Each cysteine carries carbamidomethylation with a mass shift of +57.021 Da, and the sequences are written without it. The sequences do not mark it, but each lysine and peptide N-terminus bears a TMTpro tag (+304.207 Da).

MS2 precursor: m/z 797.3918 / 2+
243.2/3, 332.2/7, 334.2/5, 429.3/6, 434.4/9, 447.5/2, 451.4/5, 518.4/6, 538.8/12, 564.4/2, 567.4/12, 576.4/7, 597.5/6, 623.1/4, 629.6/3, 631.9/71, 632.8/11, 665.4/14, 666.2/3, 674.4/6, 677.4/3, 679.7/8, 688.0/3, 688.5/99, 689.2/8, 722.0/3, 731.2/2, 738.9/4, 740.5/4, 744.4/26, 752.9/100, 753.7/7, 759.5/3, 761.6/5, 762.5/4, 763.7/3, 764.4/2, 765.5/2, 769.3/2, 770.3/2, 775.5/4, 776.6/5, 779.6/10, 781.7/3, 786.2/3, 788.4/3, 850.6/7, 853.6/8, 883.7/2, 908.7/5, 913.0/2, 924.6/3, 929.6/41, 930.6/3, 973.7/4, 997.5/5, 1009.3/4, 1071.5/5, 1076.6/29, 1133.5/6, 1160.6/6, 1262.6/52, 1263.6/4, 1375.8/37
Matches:
1. EYFGQFGEIEA [secure]
PTMs: only the fixed ones | Chemical formula: C68[13C]7H105N13[15N]2O23 | Calculated monoisotopic mass: 1592.7683 Da | Share of listed intensity explained: 36% | Protein match: Heterogeneous nuclear ribonucleoprotein A/B (Hnrnpab, Q99020) | Protein positions: 177-187 | Measured neutral mass: 1592.769 Da | Termini: one end was not made by the enzyme | Stretches of unproven order: G4-Q5, E10-A11
Assigned peaks:
243.2/3 "unassigned", 332.2/7 "y3", 334.2/5 "unassigned", 429.3/6 "unassigned", 434.4/9 "b1", 447.5/2 "unassigned", 451.4/5 "unassigned", 518.4/6 "y5", 538.8/12 "unassigned", 564.4/2 "unassigned", 567.4/12 "unassigned", 576.4/7 "unassigned", 597.5/6 "b2", 623.1/4 "unassigned", 629.6/3 "unassigned", 631.9/71 "unassigned", 632.8/11 "unassigned", 665.4/14 "y6", 666.2/3 "y6 iso1", 674.4/6 "unassigned", 677.4/3 "unassigned", 679.7/8 "unassigned", 688.0/3 "unassigned", 688.5/99 "unassigned", 689.2/8 "unassigned", 722.0/3 "unassigned", 731.2/2 "unassigned", 738.9/4 "unassigned", 740.5/4 "unassigned", 744.4/26 "b3", 752.9/100 "unassigned", 753.7/7 "unassigned", 759.5/3 "unassigned", 761.6/5 "unassigned", 762.5/4 "unassigned", 763.7/3 "unassigned", 764.4/2 "unassigned", 765.5/2 "unassigned", 769.3/2 "unassigned", 770.3/2 "unassigned", 775.5/4 "y7-H2O", 776.6/5 "unassigned", 779.6/10 "unassigned", 781.7/3 "unassigned", 786.2/3 "unassigned", 788.4/3 "unassigned", 850.6/7 "y8", 853.6/8 "unassigned", 883.7/2 "unassigned", 908.7/5 "unassigned", 913.0/2 "unassigned", 924.6/3 "unassigned", 929.6/41 "b5", 930.6/3 "b5 iso1", 973.7/4 "unassigned", 997.5/5 "y9", 1009.3/4 "unassigned", 1071.5/5 "unassigned", 1076.6/29 "b6", 1133.5/6 "b7", 1160.6/6 "y10", 1262.6/52 "b8", 1263.6/4 "b8 iso1", 1375.8/37 "b9"

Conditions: Organism of origin: Mus musculus. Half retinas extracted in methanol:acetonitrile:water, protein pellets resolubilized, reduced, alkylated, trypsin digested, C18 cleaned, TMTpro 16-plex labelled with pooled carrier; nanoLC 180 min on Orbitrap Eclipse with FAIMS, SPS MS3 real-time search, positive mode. Experimental condition: material: retina; mixed conditions: nine mouse strains at 4, 12 and 18 months, both sexes, plus pooled carrier channel. Protease: trypsin. Recorded with CID fragmentation (instrument: Orbitrap Eclipse). Expect fragment mass errors of up to 0.5 m/z.